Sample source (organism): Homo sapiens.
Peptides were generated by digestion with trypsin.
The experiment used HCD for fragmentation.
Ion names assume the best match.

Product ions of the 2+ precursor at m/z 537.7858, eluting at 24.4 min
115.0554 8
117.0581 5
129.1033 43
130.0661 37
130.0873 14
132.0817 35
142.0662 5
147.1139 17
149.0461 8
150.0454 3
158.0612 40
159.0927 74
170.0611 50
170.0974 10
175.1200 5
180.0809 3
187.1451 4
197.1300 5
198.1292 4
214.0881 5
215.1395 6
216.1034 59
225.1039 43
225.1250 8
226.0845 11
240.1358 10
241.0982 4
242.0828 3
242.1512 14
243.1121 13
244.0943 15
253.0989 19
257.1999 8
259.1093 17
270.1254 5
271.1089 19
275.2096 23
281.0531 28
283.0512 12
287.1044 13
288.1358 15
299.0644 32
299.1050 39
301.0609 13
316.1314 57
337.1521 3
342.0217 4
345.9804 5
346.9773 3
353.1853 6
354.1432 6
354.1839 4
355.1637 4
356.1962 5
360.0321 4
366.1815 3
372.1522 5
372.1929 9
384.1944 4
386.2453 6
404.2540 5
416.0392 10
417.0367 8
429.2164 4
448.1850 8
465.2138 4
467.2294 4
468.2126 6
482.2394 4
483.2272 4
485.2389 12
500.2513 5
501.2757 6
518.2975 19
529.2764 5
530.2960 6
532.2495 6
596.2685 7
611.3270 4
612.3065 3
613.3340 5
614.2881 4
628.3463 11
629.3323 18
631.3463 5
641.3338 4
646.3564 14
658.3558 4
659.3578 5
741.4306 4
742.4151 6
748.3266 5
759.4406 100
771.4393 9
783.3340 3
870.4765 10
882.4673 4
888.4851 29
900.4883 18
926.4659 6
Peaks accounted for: 147.1139 -> y1+, 275.2096 -> y2+, 404.2540 -> y3+, 518.2975 -> y4+, 646.3564 -> y5+, 759.4406 -> y6+, 888.4851 -> y7+, 316.1314 -> b2+, 429.2164 -> b3+, 129.1033 -> y1-H2O+, 130.0873 -> y1-NH3+, 257.1999 -> y2-H2O+, 386.2453 -> y3-H2O+, 501.2757 -> y4-NH3+, 628.3463 -> y5-H2O+, 629.3323 -> y5-NH3+, 741.4306 -> y6-H2O+, 742.4151 -> y6-NH3+, 870.4765 -> y7-H2O+, 783.3340 -> b6-NH3+, 288.1358 -> a2+, 529.2764 -> precursor-NH3++, 354.1432 -> internal-QNE-H2O, 356.1962 -> internal-IQN, 372.1522 -> internal-QNE, 372.1929 -> internal-NEK, 485.2389 -> internal-EIQN, 500.2513 -> internal-QNEK, 159.0927 -> imm(W)
Peptide candidates:
  WEIQNEKK [near certain]
Mods: none
Formula: C48H75N13O15
Monoisotopic mass: 1073.5506 Da
Share of listed intensity explained: 40%
Backbone bonds with an ion: 7 of 7
From protein: BBSome complex member BBS7 (BBS7, Q8IWZ6)
Protein's organism: Homo sapiens
Residues the ladder does not order: none